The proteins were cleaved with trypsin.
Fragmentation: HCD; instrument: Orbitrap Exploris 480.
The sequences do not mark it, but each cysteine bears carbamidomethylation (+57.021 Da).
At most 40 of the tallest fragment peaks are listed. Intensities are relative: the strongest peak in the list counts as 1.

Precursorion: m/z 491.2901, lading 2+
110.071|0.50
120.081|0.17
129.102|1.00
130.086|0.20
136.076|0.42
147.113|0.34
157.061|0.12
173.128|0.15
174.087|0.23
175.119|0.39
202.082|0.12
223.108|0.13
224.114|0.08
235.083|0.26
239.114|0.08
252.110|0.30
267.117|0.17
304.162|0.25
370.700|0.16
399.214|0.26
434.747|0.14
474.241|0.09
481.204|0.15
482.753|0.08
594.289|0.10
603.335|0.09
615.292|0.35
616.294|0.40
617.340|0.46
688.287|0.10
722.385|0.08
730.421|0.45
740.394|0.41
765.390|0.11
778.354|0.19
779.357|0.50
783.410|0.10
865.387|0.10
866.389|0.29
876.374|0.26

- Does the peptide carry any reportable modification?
  No, nothing to report.

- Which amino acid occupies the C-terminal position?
  Lysine (K)

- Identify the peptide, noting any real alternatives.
  1) IKHDEVLK, 99%

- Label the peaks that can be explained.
  129.102 -> y1-18, 110.071 -> immonium H, 740.394 -> y6, 147.113 -> y1, 130.086 -> y1-17, 370.700 -> y6^2, 434.747 -> y7^2, 603.335 -> y5, 722.385 -> b6

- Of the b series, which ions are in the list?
  b6.